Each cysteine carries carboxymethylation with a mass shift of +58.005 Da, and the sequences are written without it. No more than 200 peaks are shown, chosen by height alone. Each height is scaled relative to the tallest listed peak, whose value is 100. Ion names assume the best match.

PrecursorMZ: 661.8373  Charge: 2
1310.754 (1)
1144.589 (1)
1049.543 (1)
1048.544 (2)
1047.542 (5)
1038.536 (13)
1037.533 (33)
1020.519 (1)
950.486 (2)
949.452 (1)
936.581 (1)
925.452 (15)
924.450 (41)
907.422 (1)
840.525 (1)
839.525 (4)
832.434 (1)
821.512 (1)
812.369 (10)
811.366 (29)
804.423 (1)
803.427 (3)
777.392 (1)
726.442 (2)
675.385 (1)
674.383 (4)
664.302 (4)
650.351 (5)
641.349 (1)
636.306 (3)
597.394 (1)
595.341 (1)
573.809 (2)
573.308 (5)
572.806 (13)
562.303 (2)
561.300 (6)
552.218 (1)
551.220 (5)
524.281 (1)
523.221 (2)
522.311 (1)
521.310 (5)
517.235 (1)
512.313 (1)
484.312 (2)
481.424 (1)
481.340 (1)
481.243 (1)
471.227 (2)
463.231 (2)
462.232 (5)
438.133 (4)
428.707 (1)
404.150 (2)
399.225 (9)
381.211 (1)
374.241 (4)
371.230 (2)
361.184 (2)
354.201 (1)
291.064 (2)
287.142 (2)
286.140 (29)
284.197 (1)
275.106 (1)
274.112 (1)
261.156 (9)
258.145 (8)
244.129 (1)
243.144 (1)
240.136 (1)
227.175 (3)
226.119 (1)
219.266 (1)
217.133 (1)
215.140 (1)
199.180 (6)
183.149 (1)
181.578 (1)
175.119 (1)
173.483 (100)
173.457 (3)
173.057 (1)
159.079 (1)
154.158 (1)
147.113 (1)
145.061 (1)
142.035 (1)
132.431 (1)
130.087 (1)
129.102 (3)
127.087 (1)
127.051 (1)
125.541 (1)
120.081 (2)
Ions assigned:
| m/z | ion |
|---|---|
| 147.113 | y1 +K |
| 261.156 | y2 +N |
| 374.241 | y3 +I |
| 521.310 | y4 +F |
| 650.351 | y5 +E |
| 811.366 | y6 +C |
| 924.450 | y7 +L |
| 1037.533 | y8 +I |
| 173.057 | b2 +DG |
| 286.140 | b3 +I |
| 399.225 | b4 +I |
| 512.313 | b5 +L |
| 129.102 | y1-H2O |
| 130.087 | y1-NH3 |
| 243.144 | y2-H2O |
| 244.129 | y2-NH3 |
| 907.422 | y7-NH3 |
| 381.211 | b4-H2O |
| 145.061 | a2 |
| 258.145 | a3 |
| 199.180 | II-CO internal |
| 227.175 | II internal |
| 275.106 | LC internal |
| 284.197 | GII internal |
| 291.064 | CE internal |
| 404.150 | LCE internal |
| 438.133 | CEF internal |
| 517.235 | ILCE internal |
| 551.220 | LCEF internal |
| 120.081 | Imm-F |
| 287.142 | b3 isotope |
| 522.311 | y4 isotope |
| 552.218 | LCEF internal isotope |
| 812.369 | y6 isotope |
| 925.452 | y7 isotope |
| 1038.536 | y8 isotope |
Likeliest peptide: DGIILCEFINK, secure, 99%
PTMs: only the fixed ones | Molecular formula: C59H95N13O19S | Theoretical neutral mass: 1321.6588 Da | Error: +1.0 ppm | Matched intensity: 55% | Cleavages seen: 9 of 10 | Neutral mass: 1321.660 Da | Stretches of unproven order: D1-G2
Further peaks fit a co-eluting peptide: LKELIELPPFEIVTGER [z=3] - y1 175.119, y3 361.184, b3 371.230, y4 462.232, b4 484.312, y5 561.300, b5 597.394, y6 674.383, b6 726.442, y7 803.427, b7 839.525, b8 936.581, y9 1047.542

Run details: Source species: Sus scrofa. Proteins were digested with trypsin. Spectra from Orbitrap Fusion.